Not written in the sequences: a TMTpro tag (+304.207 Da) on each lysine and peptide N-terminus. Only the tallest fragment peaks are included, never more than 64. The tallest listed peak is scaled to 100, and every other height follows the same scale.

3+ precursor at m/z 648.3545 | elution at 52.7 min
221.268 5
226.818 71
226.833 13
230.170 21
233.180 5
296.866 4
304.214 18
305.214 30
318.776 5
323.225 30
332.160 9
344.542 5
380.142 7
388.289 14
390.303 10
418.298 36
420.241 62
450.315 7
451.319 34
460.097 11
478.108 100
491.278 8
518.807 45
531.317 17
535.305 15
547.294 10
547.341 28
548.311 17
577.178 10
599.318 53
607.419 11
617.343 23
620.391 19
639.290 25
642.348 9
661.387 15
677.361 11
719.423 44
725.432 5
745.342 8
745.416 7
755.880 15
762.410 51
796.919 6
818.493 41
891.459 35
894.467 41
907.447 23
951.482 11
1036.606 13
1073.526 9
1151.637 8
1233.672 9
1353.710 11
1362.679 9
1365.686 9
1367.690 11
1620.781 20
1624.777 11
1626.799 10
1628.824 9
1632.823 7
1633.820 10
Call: N(+0.98)AVAMDSLNDRK
Confidence: near certain
Modifications: deamidation on N1; Calculated mass: 1942.0439 Da; Share of listed intensity explained: 28%; Bonds covered: 8 of 11; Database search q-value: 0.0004; Neutral mass: 1942.042 Da; Order not shown by the fragments: S7-D10
Assigned peaks:
420.241  b_1+
762.410  y_11++
518.807  y_6++
451.319  y_1+
305.214  cleaved tag
907.447  b_6+
304.214  y_2++
661.387  b_4+
1036.606  y_6+
677.361  y_9++
1353.710  y_9+
607.419  y_2+
642.348  precursor-H2O+++
491.278  b_2+
1151.637  y_7+

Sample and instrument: Protease used: trypsin. Acquired on Orbitrap Fusion Lumos.